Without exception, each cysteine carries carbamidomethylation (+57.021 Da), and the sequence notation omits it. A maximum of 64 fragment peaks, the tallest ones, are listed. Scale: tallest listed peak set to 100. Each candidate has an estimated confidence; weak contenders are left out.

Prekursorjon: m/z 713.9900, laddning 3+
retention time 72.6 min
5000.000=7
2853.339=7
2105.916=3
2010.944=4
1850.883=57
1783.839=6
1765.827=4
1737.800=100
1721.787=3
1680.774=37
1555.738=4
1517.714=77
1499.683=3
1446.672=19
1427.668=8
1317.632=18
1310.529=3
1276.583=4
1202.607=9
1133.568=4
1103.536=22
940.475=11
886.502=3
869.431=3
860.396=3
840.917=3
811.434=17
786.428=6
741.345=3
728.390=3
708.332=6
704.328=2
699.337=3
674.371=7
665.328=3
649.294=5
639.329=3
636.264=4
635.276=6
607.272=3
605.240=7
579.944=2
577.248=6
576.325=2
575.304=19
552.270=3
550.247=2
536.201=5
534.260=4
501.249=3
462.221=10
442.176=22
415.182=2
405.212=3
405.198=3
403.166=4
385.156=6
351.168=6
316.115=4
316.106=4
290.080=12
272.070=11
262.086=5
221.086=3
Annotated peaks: 405.198 -> y3, 462.221 -> y4, 575.304 -> y5, 674.371 -> y6, 811.434 -> y7, 940.475 -> y8, 1103.536 -> y9, 552.270 -> y9++, 1202.607 -> y10, 1317.632 -> y11, 1446.672 -> y12, 1517.714 -> y13, 1680.774 -> y14, 1737.800 -> y15, 1850.883 -> y16, 290.080 -> b2, 403.166 -> b3, 860.396 -> y15-H2O++, 272.070 -> b2-H2O, 385.156 -> b3-H2O, 442.176 -> b4-H2O, 605.240 -> b5-H2O, 262.086 -> a2, 316.115 -> internal AED, 405.212 -> internal LGYA, 415.182 -> internal AEDV
Possible identities:
#1 ECLGYAEDVYEHVLGEEK | 99%
PTMs: only the fixed ones | Formula: C93H138N22O34S | Calculated monoisotopic mass: 2138.9467 Da | Matched intensity: 76% | Bonds covered: 14 of 17 | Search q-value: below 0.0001 | Residues the ladder does not order: E1-C2, E16-K18

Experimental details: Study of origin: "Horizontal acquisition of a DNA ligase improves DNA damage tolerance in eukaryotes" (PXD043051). Organism(s): Adineta vaga. Sample details: material: whole animal soluble protein extract. Proteins were cut into peptides with trypsin. The experiment used timsTOF Pro as its mass spectrometer.